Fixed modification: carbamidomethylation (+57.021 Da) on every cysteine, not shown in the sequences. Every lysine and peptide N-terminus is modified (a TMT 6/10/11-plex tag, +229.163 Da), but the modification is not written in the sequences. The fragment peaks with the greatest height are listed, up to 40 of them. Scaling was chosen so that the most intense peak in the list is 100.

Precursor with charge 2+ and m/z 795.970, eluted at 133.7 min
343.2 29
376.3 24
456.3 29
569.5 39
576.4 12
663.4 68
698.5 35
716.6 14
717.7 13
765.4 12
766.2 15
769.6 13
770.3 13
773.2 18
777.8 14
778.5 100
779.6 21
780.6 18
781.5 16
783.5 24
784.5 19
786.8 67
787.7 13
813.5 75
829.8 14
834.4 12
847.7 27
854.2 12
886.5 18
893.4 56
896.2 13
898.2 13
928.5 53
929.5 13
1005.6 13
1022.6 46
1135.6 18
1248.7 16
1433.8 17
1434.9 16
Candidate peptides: {"LLLEN(+0.98)DSLSK": "near certain, 99%"}
Chemical formula: C65[13C]8H125N13[15N]2O23; Matched intensity: 66%; Bond coverage: 8 of 9; Source protein: Uveal autoantigen with coiled-coil domains and ankyrin repeats (UACA, Q9BZF9); Precursor neutral mass: 1589.925 Da; Residues the ladder does not order: L8-S9
Peak assignments: 343.2 b1+, 376.3 y1+, 456.3 b2+, 569.5 b3+, 576.4 y3+, 663.4 y4+, 698.5 b4+, 778.5 y5+, 779.6 y5+ 13C, 786.8 precursor-H2O++, 813.5 b5+, 893.4 y6+, 928.5 b6+, 929.5 b6+ 13C, 1022.6 y7+, 1135.6 y8+, 1248.7 y9+

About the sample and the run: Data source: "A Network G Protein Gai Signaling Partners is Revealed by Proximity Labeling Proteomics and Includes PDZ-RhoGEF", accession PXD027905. The origin of the sample is Homo sapiens. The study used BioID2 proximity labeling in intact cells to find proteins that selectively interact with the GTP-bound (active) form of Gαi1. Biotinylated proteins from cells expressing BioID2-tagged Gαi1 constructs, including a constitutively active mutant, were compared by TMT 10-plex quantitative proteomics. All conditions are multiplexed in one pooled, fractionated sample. Cleavage enzyme: trypsin. Note that the data were acquired on Orbitrap Fusion with CID fragmentation. Fragments were measured at unit resolution, so match them within 0.5 m/z.